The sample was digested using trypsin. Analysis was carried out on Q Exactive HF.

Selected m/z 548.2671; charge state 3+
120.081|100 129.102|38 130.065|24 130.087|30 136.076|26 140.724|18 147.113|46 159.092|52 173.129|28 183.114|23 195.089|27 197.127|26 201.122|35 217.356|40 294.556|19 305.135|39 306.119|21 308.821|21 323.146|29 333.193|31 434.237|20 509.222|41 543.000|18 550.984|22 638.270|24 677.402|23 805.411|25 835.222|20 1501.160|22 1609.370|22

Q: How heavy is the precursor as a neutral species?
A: Mass (neutral) 1641.779 Da, computed as (m/z − 1.00728) × 3.

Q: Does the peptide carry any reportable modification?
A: Modifications to report: none.

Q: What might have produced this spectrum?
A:
#1 HGQWESIEIETWK: 99%

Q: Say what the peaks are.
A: 147.113 -> y1, 333.193 -> y2, 434.237 -> y3, 805.411 -> y6, 195.089 -> b2, 323.146 -> b3, 509.222 -> b4, 638.270 -> b5, 129.102 -> y1-H2O, 130.087 -> y1-NH3, 305.135 -> b3-H2O, 306.119 -> b3-NH3, 173.129 -> int SI-CO, 183.114 -> int SI-H2O, 201.122 -> int SI, 159.092 -> immonium W

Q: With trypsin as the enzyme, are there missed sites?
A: None present.

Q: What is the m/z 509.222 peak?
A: That's b4 at m/z 509.222, in other words the first 4 residues (HGQW), charge 1+.

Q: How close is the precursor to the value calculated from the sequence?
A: Calculation gives m/z 548.2669, hence an error of +0.5 ppm.

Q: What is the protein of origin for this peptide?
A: Ribosome maturation factor RimM (rimM, B4EUW5, Proteus mirabilis), residues 52 to 64.